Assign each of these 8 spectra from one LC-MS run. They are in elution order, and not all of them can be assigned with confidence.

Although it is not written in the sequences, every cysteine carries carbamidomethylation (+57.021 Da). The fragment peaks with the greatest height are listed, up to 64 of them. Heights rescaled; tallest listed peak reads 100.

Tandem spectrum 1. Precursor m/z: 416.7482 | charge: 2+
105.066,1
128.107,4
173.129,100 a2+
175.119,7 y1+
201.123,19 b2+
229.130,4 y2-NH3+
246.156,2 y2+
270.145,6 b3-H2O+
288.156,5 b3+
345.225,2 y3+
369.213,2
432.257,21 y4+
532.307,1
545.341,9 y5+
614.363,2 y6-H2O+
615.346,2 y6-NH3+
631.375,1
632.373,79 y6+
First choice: SISISVAR
Estimated probability: 0.95
Also possible: -
Observed mass: 831.482 Da
Stretches of unproven order: S1-I2

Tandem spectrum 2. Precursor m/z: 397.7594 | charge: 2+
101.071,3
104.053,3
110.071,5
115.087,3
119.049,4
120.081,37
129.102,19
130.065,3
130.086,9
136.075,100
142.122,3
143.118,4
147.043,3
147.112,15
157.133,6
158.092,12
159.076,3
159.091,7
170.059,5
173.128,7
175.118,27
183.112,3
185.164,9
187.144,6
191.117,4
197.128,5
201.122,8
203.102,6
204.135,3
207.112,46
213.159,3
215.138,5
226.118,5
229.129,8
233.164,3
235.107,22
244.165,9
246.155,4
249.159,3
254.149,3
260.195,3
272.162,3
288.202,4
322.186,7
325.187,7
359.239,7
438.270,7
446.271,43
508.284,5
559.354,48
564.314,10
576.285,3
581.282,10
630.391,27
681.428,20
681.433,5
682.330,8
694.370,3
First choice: unidentified
Observed mass: 793.504 Da

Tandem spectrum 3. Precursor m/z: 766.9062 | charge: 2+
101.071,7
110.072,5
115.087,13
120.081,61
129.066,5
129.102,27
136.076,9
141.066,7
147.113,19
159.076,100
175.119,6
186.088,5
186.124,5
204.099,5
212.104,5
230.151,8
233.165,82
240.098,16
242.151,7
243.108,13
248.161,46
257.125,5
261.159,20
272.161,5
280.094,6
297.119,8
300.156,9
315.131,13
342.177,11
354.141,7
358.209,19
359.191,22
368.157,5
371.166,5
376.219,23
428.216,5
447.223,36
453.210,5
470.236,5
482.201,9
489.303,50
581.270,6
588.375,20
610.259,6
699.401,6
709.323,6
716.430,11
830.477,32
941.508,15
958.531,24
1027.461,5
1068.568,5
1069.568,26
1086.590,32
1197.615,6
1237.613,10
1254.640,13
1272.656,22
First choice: none found
Observed mass: 1531.798 Da

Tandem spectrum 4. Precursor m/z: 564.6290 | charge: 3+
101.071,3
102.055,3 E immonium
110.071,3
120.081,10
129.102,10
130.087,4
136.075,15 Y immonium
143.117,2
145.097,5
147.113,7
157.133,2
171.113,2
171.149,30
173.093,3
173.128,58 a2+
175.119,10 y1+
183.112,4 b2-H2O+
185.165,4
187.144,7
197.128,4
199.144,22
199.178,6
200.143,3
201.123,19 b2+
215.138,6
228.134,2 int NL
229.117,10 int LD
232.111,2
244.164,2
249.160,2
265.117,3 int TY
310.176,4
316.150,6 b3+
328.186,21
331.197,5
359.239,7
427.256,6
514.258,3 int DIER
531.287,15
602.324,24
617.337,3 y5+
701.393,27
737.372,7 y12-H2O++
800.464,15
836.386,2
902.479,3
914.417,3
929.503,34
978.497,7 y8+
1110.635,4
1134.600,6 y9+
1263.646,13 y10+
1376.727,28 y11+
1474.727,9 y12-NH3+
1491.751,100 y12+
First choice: SLDIERPTYTNLNR
Estimated probability: 0.90
Also possible: -
Observed mass: 1690.865 Da
Stretches of unproven order: S1-L2, P7-Y9, T10-N13

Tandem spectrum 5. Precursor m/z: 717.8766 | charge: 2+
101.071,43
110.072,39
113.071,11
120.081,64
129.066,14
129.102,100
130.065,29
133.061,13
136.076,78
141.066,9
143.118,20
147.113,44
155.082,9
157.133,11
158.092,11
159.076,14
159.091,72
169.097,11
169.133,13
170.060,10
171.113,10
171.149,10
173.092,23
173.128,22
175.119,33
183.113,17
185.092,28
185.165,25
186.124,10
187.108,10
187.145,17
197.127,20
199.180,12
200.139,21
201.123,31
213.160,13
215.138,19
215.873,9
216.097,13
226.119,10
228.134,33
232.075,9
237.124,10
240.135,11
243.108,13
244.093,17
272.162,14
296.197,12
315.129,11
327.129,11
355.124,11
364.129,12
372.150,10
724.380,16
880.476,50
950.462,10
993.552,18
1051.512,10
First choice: not identified
Observed mass: 1433.739 Da

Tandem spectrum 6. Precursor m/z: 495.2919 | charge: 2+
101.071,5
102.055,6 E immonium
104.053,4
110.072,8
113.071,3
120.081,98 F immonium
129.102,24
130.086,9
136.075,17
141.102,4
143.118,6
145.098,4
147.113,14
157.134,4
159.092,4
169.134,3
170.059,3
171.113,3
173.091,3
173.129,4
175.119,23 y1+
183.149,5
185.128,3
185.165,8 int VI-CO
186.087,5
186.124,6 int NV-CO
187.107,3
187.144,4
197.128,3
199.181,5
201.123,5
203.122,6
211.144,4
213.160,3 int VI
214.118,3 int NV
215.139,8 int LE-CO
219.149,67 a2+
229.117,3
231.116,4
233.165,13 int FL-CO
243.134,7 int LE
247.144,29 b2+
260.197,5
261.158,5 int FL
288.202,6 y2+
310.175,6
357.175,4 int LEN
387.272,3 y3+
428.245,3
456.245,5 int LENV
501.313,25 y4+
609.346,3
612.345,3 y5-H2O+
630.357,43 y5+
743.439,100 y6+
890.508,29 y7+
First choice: VFLENVIR
Estimated probability: 0.99
Also possible: -
Observed mass: 988.569 Da
Stretches of unproven order: none

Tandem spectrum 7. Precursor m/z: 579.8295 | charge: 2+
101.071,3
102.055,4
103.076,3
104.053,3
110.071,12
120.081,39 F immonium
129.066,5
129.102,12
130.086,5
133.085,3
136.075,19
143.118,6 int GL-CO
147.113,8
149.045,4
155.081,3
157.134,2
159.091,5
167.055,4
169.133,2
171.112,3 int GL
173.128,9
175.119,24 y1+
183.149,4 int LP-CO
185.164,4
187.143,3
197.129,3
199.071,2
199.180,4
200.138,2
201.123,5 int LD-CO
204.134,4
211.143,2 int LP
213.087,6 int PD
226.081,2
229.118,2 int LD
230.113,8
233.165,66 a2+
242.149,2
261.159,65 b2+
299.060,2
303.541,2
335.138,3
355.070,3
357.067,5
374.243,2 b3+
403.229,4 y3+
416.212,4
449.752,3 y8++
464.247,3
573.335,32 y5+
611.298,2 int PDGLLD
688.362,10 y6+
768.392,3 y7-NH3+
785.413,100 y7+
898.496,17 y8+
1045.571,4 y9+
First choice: IFLPDGLLDR
Estimated probability: 0.98
Also possible: -
Observed mass: 1157.644 Da
Stretches of unproven order: G6-L7, L8-D9

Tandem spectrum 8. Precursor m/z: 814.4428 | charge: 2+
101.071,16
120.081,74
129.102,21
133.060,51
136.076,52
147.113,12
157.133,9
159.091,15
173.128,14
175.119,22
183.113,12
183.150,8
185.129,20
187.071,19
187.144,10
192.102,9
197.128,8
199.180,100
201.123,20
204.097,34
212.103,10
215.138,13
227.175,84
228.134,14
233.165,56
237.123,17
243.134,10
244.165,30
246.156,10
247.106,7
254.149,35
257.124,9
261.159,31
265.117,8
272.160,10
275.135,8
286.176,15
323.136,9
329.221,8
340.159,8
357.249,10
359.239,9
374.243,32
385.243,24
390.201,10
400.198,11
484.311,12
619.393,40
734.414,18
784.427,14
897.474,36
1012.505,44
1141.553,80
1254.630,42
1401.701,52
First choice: no peptide assigned
Observed mass: 1626.871 Da

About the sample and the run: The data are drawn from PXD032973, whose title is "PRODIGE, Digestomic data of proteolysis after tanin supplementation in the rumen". Organism of origin: Medicago x varia. The protease used was trypsin.